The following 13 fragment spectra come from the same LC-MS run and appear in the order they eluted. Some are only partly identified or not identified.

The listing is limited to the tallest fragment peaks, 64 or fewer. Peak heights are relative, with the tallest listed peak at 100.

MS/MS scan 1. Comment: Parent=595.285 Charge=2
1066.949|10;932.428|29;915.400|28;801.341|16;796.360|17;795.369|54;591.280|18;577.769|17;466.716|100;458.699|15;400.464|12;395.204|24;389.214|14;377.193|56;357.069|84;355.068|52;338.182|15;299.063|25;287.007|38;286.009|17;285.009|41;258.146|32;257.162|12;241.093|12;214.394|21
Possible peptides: {"GK[Lactyl]HGFSDNQK": 0.85}
Modified residues: lactylation on K2 | Formula: C50H76N16O18 | Organism: Homo sapiens | Measured neutral mass: 1188.555 Da
Peak identities: 257.162 y2-H2O, 258.146 b2, 338.182 internal-K[Lactyl]H, 377.193 b3-H2O, 389.214 y3, 395.204 b3, 466.716 y8++, 591.280 y5, 795.369 y7, 801.341 b7, 915.400 b8, 932.428 y8

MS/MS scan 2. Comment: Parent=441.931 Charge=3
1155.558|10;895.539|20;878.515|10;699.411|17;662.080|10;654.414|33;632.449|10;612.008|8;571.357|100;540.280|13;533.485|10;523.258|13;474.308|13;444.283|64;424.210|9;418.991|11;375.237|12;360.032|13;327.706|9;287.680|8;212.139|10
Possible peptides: {"KDGKPVQPVK[Lactyl]R": 0.75}
Measured neutral mass: 1322.771 Da
Peak identities: 375.237 y2, 474.308 y3, 571.357 y4, 699.411 y5, 878.515 y7-NH3, 895.539 y7

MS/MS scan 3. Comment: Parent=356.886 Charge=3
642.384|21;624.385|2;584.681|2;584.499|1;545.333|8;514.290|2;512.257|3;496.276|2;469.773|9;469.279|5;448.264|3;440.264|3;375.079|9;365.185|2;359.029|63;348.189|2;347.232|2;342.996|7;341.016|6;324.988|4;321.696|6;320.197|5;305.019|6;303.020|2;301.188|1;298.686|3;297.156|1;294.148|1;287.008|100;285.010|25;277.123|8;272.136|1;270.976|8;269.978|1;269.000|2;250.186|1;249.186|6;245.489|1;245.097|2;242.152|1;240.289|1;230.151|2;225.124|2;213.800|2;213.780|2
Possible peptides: {"LQGKPPTK[Lactyl]K": 0.80, "LQGKPPTKK[Lactyl]": 0.10}
Measured neutral mass: 1067.636 Da
Peak identities for the first candidate: 225.124 b2-NH3, 242.152 b2, 321.696 y5++, 347.232 y2, 469.279 y8-H2O++, 469.773 y8-NH3++, 545.333 y4, 624.385 y5-H2O, 642.384 y5

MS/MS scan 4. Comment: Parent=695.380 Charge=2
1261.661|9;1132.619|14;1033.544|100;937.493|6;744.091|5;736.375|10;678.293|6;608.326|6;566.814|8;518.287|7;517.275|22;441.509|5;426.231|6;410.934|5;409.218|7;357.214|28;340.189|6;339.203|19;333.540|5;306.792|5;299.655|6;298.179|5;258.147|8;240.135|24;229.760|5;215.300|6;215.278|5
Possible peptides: {"KEVPK[Lactyl]QQAAYR": 0.75}
Measured neutral mass: 1388.745 Da
Peak identities: 240.135 b2-H2O, 258.147 b2, 298.179 internal-PK[Lactyl], 339.203 b3-H2O, 340.189 b3-NH3, 357.214 b3, 409.218 y3, 517.275 y8++, 518.287 b9-NH3++, 566.814 y9++, 608.326 y5, 736.375 y6, 1033.544 y8, 1132.619 y9, 1261.661 y10

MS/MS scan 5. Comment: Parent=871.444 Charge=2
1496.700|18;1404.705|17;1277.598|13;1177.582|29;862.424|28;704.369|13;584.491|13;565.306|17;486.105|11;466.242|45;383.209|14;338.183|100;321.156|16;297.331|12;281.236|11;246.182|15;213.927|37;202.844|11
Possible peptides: {"K[Lactyl]HQVSVEGTNQTDVK": 0.40}
Measured neutral mass: 1740.873 Da
Peak identities: 246.182 y2, 321.156 b2-NH3, 338.183 b2, 466.242 b3, 565.306 b4, 704.369 y6, 862.424 y8, 1177.582 y11, 1404.705 y13, 1496.700 b13

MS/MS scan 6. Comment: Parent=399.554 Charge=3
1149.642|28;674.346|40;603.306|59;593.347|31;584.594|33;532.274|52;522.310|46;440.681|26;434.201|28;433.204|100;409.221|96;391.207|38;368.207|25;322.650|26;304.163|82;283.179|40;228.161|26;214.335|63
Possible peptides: {"AK[Lactyl]HLAAVEER isolated at M+1": 0.90}
Modified residues: lactylation on K2 | Formula: C51H86N16O17 | Measured neutral mass: 1195.640 Da (M+1 peak)
Peak identities: 304.163 y2, 391.207 b3-H2O, 409.221 b3, 433.204 y3, 522.310 b4, 532.274 y4, 593.347 b5, 603.306 y5, 674.346 y6

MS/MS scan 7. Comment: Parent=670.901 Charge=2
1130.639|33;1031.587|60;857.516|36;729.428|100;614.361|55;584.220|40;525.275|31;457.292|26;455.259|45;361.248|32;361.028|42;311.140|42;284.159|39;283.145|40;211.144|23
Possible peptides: {"LPVSSKPGK[Lactyl]ISR": 0.35}
Measured neutral mass: 1339.787 Da
Peak identities: 211.144 b2, 284.159 internal-PVS, 614.361 y11++, 729.428 y6, 857.516 y7, 1031.587 y9, 1130.639 y10

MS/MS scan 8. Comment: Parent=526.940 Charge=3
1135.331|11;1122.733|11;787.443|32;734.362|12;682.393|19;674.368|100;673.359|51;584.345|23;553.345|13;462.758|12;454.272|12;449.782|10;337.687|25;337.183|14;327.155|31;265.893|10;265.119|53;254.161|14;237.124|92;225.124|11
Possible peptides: {"RPK[Lactyl]VEYSEEELK": 0.40}
Measured neutral mass: 1577.798 Da
Peak identities: 254.161 b2, 454.272 b3, 553.345 b4, 682.393 b5, 734.362 y6

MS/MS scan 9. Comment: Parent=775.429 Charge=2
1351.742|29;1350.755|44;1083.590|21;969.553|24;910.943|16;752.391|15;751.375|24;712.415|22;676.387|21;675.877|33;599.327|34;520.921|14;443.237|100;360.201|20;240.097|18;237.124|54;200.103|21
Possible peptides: {"AQPAVNGK[Lactyl]LGVPNGR": 0.40}
Measured neutral mass: 1548.843 Da
Peak identities: 200.103 b2, 443.237 y4, 599.327 y6, 675.877 y13++, 712.415 y7, 969.553 y9, 1083.590 y10, 1350.755 y13

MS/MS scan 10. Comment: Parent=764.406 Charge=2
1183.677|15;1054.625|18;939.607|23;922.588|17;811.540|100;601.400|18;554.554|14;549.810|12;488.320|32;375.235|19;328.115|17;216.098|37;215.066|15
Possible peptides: {"SQEEDQPIIIK[Lactyl]R": 0.90}
Modified residues: lactylation on K11 | Formula: C65H110N18O24 | Organism: Homo sapiens | Measured neutral mass: 1526.797 Da
Peak identities: 216.098 b2, 328.115 b3-NH3, 375.235 y2, 488.320 y3, 601.400 y4, 811.540 y6, 939.607 y7, 1054.625 y8, 1183.677 y9

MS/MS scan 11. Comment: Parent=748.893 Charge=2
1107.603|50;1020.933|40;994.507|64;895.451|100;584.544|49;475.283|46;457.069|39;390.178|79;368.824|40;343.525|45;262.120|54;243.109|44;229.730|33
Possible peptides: {"FNQLVEQYK[Lactyl]QK": 0.85}
Modified residues: lactylation on K9 | Formula: C68H105N17O21 | Organism: Homo sapiens | Measured neutral mass: 1495.771 Da
Peak identities: 243.109 internal-NQ, 262.120 b2, 390.178 b3, 475.283 y3, 895.451 y6, 994.507 y7, 1107.603 y8

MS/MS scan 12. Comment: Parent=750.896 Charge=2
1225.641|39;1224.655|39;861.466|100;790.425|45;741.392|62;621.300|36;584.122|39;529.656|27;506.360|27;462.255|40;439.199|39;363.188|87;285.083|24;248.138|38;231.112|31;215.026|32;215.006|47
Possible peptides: {"QFYK[Lactyl]ASQLVSEK isolated at M+1": 0.90}
Modified residues: lactylation on K4 | Formula: C68H106N16O22 | Organism: Homo sapiens | Measured neutral mass: 1499.777 Da (M+1 peak)
Peak identities: 248.138 a2, 363.188 y3, 439.199 b3, 462.255 y4, 621.300 b4-H2O, 741.392 prec-H2O++, 790.425 y7, 861.466 y8, 1224.655 y10

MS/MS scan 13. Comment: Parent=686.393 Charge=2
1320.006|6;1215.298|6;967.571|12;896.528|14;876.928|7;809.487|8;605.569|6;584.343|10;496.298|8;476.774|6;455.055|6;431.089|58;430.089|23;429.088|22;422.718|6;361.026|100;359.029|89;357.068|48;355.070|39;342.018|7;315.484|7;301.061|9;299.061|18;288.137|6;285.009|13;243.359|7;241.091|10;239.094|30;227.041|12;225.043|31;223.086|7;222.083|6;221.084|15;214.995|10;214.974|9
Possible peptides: {"AFSVASK[Lactyl]LALHR": 0.35}
Measured neutral mass: 1370.771 Da
Peak identities: 288.137 b3-H2O, 496.298 y4, 809.487 y6, 896.528 y7, 967.571 y8

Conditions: The biological source of the sample is Homo sapiens. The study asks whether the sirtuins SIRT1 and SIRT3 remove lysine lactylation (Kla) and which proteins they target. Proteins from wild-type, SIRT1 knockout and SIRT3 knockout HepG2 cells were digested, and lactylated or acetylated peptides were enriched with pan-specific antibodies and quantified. Experimental condition: strain: HepG2; material: cells; health: hepatoblastoma; genotype: wild type; extract: lysine lactylation peptide enrichment (pan anti-Kla). Digestion was done with trypsin. Note that the data were acquired on Q Exactive HF with HCD fragmentation.